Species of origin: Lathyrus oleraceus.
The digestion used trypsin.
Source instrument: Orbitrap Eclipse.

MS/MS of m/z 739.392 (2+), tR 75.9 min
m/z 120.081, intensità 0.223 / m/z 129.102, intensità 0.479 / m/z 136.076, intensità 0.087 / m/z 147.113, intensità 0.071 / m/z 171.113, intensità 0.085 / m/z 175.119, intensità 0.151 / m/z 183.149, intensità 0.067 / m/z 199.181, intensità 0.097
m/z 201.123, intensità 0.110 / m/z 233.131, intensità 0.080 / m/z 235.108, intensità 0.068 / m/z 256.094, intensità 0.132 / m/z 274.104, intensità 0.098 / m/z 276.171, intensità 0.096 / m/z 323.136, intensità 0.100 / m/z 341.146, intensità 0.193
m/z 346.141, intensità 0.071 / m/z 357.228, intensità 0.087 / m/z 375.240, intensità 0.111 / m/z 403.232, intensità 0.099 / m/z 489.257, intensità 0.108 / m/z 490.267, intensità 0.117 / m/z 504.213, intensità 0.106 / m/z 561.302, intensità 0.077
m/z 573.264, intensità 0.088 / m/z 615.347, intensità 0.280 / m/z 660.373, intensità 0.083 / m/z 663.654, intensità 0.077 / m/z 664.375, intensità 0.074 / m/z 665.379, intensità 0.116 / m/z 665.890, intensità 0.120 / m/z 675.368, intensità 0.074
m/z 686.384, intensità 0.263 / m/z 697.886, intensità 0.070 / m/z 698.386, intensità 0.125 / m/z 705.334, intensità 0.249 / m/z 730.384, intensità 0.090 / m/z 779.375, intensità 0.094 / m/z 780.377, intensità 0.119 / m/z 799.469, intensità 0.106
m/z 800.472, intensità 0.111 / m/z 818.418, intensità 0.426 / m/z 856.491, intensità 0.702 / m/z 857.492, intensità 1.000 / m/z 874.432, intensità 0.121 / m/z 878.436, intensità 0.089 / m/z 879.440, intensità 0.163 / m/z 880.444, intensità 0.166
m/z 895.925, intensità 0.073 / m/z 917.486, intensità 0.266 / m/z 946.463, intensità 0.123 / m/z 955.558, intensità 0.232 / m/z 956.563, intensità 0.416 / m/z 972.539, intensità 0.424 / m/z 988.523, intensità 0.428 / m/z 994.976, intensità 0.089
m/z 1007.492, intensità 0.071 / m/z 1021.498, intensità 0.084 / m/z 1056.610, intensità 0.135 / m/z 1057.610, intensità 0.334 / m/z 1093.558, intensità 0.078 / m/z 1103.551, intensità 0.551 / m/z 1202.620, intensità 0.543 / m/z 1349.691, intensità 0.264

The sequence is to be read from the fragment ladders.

Precursor m/z 739.392, charge 2+, neutral mass 1476.769 Da.

y-ion series, C-terminus onward, starting at 19.018 (water plus a proton):
y1 175.119: +156.101 = R
y3 489.257: +314.138 = a gap that could be Q + W
y5 705.334: +216.077 = a gap that could be D + T, or E + S
y6 818.418: +113.084 = L/I
y7 917.486: +99.068 = V
y8 988.523: +71.037 = A
y9 1103.551: +115.028 = D
y10 1202.620: +99.069 = V
y11 1349.691: +147.071 = F
MH+ exceeds the last y ion by 128.09, corresponding to K

From the N-terminus, the b series, with one proton (1.007) as its origin:
b2 276.171: +275.164 = a gap that could be F + K
b3 375.240: +99.069 = V
b4 490.267: +115.027 = D
b5 561.302: +71.035 = A
b6 660.373: +99.071 = V

The steps fix KFVDAVL<216.077><314.138>R, where a mass stands for residues that they leave open. Mass does not tell L from I, so L stands for either.

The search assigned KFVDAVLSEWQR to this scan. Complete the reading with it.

SE weighs 216.075, for the gap of 216.077.
WQ weighs 314.138, for the gap of 314.138.
Peptide mass: 1476.773 Da (calculated).

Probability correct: 0.99
Matched peaks:
y1 175.119
y3 489.257
y5 705.334
y6 818.418
y7 917.486
y8 988.523
y9 1103.551
y10 1202.620
y11 1349.691
b2 276.171
b3 375.240
b4 490.267
b5 561.302
b6 660.373
b3-H2O 357.228
precursor-H2O++ 730.384
Imm-F 120.081
Looks chimeric with: ASDFTVGLAPETLR (2+), giving b3 274.104, y5 615.347, y6 686.384, y7 799.469, y8 856.491, y9 955.558, y10 1056.610